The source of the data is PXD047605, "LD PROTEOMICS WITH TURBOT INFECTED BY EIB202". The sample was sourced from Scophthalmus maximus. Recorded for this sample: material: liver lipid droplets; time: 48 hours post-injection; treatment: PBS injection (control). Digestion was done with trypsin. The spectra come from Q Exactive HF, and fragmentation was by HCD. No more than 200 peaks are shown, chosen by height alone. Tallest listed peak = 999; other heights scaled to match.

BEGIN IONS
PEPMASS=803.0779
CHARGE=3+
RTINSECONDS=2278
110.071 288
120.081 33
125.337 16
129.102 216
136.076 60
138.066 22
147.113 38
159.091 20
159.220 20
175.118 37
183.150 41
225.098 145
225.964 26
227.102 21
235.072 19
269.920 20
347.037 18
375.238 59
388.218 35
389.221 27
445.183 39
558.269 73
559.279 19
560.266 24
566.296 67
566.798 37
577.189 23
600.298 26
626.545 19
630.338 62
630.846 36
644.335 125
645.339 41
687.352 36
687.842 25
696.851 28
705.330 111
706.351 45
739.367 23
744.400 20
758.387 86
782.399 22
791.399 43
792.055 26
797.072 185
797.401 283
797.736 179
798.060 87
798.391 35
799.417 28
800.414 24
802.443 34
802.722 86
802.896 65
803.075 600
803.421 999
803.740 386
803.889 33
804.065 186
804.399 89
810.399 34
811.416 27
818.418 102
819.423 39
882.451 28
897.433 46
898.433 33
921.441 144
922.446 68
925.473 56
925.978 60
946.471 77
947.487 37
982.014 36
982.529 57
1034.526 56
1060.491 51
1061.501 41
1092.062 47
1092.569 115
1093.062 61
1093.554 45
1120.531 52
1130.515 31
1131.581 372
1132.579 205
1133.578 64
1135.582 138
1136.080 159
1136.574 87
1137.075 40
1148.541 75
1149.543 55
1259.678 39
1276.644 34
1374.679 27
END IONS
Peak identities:
- immonium H, 110.071
- immonium F, 120.081
- immonium Y, 136.076
- y1, 175.118
- b2, 225.098
- y3, 375.238
- internal-FIQ, 389.221
- b4, 445.183
- b5, 558.269
- y10²⁺, 566.296
- y10²⁺ 13C, 566.798
- y11²⁺, 630.338
- y6, 644.335
- y6 13C, 645.339
- b12²⁺, 687.352
- y12²⁺, 687.842
- b6, 705.330
- y7, 758.387
- p-H2O³⁺, 797.072
- p-H2O³⁺ 13C, 797.401
- p-H2O³⁺ 13C2, 797.736
- p³⁺, 803.075
- b7, 818.418
- b7 13C, 819.423
- b15²⁺, 882.451
- y8, 921.441
- y8 13C, 922.446
- y16²⁺, 925.473
- y16²⁺ 13C, 925.978
- b8, 946.471
- y17²⁺, 982.014
- y9, 1034.526
- y19²⁺, 1092.062
- y19²⁺ 13C, 1092.569
- y19²⁺ 13C2, 1093.062
- y19²⁺ 13C3, 1093.554
- b10-H2O, 1130.515
- y10, 1131.581
- y10 13C, 1132.579
- y10 13C2, 1133.578
- y20²⁺, 1135.582
- y20²⁺ 13C, 1136.080
- y20²⁺ 13C2, 1136.574
- y20²⁺ 13C3, 1137.075
- b10, 1148.541
- b10 13C, 1149.543
- y11, 1259.678
- b11, 1276.644
- y12, 1374.679
Peptide: HSGYIFIQSDKPIYNPGDTVR (0.99)
Mods: none | Theoretical neutral mass: 2406.1968 Da | Backbone bonds with an ion: 16 of 20 | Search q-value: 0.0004 | Precursor neutral mass: 2406.212 Da | Specificity: one end was not made by the enzyme